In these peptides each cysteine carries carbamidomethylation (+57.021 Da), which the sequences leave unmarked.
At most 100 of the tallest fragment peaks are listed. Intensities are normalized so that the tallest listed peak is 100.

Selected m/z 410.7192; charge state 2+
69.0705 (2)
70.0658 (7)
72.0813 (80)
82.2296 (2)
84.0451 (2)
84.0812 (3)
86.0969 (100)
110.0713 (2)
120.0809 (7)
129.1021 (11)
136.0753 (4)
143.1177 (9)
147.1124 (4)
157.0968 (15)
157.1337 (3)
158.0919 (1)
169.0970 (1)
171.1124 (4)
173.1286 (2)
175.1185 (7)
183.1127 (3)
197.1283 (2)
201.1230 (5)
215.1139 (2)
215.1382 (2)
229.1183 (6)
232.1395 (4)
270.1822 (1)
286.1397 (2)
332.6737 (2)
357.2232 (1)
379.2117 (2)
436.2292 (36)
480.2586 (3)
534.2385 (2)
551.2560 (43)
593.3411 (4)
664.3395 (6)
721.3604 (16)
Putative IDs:
  GVLDNFR, probability 80%
  another sequence or form, probability 20%
Measured neutral mass: 819.424 Da
Fragment matches:
y1	175.1185
y3	436.2292
y4	551.2560
y5	664.3395
y5++	332.6737
b2	157.0968
b3	270.1822
y1-NH3	158.0919
a2	129.1021
internal-LD-CO	201.1230
internal-LD	229.1183
imm V	72.0813
imm L/I	86.0969
imm F	120.0809

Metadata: Proteolytic enzyme: trypsin.